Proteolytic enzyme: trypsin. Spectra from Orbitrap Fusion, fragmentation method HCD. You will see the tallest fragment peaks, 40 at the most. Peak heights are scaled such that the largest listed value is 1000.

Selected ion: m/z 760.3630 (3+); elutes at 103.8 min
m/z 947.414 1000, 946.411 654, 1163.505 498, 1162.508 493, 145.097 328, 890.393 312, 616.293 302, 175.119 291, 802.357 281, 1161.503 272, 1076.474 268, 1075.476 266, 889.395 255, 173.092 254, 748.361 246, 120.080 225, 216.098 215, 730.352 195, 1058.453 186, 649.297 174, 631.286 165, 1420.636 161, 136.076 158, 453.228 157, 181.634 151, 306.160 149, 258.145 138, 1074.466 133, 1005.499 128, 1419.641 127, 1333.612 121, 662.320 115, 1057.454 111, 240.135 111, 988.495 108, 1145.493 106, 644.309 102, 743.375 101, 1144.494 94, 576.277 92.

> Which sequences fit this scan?
TAGGFSGAVISGLSQGSGEYFMR
Chance of being right: 0.99

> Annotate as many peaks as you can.
y(1) 175.119; y(2) 306.160; y(3) 453.228; y(4) 616.293; y(6) 802.357; y(7) 889.395; y(8) 946.411; y(9) 1074.466; y(10) 1161.503; b(2) 173.092; b(8) 649.297; b(9) 748.361; b(12) 1005.499; b(8)-H2O 631.286; b(9)-H2O 730.352; a(2) 145.097; int(SQ) 216.098; int(ISG-H2O) 240.135; int(ISG) 258.145; Imm-F 120.080; Imm-Y 136.076